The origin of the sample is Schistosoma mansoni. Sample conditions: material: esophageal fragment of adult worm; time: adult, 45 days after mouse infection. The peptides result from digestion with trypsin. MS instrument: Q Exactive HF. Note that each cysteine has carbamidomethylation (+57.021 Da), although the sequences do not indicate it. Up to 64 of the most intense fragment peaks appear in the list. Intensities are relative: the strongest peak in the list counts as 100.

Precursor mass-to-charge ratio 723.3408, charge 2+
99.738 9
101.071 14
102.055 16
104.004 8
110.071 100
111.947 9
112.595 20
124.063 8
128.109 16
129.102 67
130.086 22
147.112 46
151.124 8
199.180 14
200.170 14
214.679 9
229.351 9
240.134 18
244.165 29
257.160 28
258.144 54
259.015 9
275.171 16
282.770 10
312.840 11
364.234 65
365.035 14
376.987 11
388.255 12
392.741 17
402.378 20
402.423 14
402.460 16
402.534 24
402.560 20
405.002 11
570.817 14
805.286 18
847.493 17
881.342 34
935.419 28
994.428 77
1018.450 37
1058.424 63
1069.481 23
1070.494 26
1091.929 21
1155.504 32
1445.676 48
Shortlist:
  LLHM(+15.99)CEEEIQK: 99%
PTMs: oxidation on M4
Elemental formula: C60H100N16O21S2
Monoisotopic mass: 1444.6690 Da
Precursor mass error: -1.4 ppm
Residues whose order the peaks leave open: L1-H3, C5-E8
Peak annotations: 147.112 y1 | 275.171 y2 | 388.255 y3 | 935.419 y7 | 364.234 b3 | 1058.424 b8 | 129.102 y1-H2O | 130.086 y1-NH3 | 257.160 y2-H2O | 258.144 y2-NH3 | 1018.450 y8-CH4SO | 1155.504 y9-CH4SO | 994.428 b8-CH4SO | 199.180 a2 | 1445.676 parent | 101.071 imm Q | 102.055 imm E | 110.071 imm H